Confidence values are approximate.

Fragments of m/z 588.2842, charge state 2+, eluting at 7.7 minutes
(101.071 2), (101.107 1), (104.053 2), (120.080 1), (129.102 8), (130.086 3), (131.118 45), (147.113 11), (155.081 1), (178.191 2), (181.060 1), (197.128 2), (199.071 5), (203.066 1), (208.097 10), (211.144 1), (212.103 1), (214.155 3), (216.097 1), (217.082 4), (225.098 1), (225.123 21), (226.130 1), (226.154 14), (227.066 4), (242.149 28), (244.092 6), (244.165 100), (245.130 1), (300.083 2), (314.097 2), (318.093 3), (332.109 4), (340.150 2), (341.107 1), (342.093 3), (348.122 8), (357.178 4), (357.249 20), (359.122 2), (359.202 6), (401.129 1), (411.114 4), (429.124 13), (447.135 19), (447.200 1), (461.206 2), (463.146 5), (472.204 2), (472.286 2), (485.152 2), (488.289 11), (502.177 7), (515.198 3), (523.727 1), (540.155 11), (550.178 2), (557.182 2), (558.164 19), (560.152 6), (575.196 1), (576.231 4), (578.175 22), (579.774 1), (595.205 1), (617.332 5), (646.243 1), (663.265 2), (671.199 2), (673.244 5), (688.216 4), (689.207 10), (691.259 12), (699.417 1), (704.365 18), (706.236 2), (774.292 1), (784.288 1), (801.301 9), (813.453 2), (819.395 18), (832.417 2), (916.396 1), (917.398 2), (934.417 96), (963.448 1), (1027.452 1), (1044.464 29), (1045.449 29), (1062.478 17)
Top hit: LQDDSEMLPK
Estimated probability: 0.99
Not ruled out: none close
Mods: none; Formula: C49H82N12O19S; Calculated monoisotopic mass: 1174.5540 Da; Error: -0.1 ppm; Bond coverage: 9 of 9; Measured neutral mass: 1174.554 Da; Order not fixed by the main ion series: none
Ion assignments: immonium Q at 101.071; immonium K at 101.107; immonium M at 104.053; y1-18 at 129.102; y1-17 at 130.086; y1 at 147.113; int SE-18 at 199.071; int DS at 203.066; int LP at 211.144; a2 at 214.155; int QD-28 at 216.097; int SE at 217.082; b2-17 at 225.123; y2-18 at 226.154; b2 at 242.149; int QD at 244.092; y2 at 244.165; int ML at 245.130; int DDS-18 at 300.083; int DSE-18 at 314.097; int DDS at 318.093; int DSE at 332.109; b3-17 at 340.150; int SEM at 348.122; b3 at 357.178; y3 at 357.249; int QDD at 359.122; int DDSE at 447.135; int SEML at 461.206; int DSEM at 463.146; b4 at 472.204; y4 at 488.289; p-17^2 at 579.774; y5 at 617.332; y6 at 704.365; b7-18 at 801.301; y7 at 819.395; y8-17 at 917.398; y8 at 934.417; y9-18 at 1044.464; y9-17 at 1045.449; y9 at 1062.478

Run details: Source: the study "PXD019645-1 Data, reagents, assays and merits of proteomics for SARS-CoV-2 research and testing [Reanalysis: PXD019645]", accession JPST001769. Digestion: trypsin. Instrument for these spectra: Orbitrap Fusion Lumos.